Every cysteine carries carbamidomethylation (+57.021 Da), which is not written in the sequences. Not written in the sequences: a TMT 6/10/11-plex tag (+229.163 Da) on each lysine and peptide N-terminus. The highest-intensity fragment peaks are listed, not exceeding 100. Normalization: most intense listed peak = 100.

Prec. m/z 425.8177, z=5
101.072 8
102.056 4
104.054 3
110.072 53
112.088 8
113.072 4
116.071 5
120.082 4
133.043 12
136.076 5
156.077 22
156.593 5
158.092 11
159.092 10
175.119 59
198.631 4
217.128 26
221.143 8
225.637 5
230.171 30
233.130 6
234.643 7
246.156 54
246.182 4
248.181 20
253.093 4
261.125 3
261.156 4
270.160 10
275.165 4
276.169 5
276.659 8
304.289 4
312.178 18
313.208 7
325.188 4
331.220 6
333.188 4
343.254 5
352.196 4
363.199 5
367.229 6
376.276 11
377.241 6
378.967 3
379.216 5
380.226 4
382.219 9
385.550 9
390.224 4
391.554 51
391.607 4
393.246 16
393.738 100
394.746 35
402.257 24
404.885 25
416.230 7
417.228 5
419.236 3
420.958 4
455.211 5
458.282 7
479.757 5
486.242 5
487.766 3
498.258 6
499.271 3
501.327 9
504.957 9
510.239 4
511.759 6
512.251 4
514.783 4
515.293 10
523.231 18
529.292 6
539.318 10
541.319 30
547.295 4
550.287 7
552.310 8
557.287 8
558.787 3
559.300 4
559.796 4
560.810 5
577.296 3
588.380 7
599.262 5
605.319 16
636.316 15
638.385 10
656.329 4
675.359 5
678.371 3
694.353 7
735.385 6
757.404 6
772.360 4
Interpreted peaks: 101.072 [Q immonium]; 102.056 [E immonium]; 104.054 [M immonium]; 110.072 [H immonium]; 112.088 [R-NH3 immonium]; 156.593 [y2++]; 158.092 [y1-NH3+]; 175.119 [y1+]; 230.171 [tag ion]; 276.659 [b3++]; 312.178 [y2+]; 325.188 [b4++]; 486.242 [y4+]; 511.759 [y10++]; 552.310 [b3+]; 557.287 [y5+]; 757.404 [y7+]
Peptide: GHQPPPEMAGHSLASSHR, very likely, 90%
Modifications: only the fixed ones
Molecular formula: C87[13C]4H142N29[15N]O27S
Calculated mass: 2124.0486 Da
Intensity explained: 23%
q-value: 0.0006
Protein match: Calsyntenin-3 (Clstn3, Q8R553)
Position in protein: 824-841
Taxon: Rattus norvegicus
Measured neutral mass: 2124.052 Da
Order not shown by the fragments: G1-Q3, P5-M8, A9-H11, S12-L13
Probable co-eluting peptide: HTAVICTSR, charge 3, m/z 425.23; its peaks: 363.199 [y3+]; 523.231 [y4+]; 539.318 [b3+]; 636.316 [y5+]; 638.385 [b4+]; 735.385 [y6+]

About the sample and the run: The sample derives from Rattus norvegicus. The sample: material: adenohypophysis; multiplexed conditions: negative control and GnRH (gonadorelin) treated. The digest was prepared with trypsin. Instrument = Q Exactive HF; fragmentation = HCD.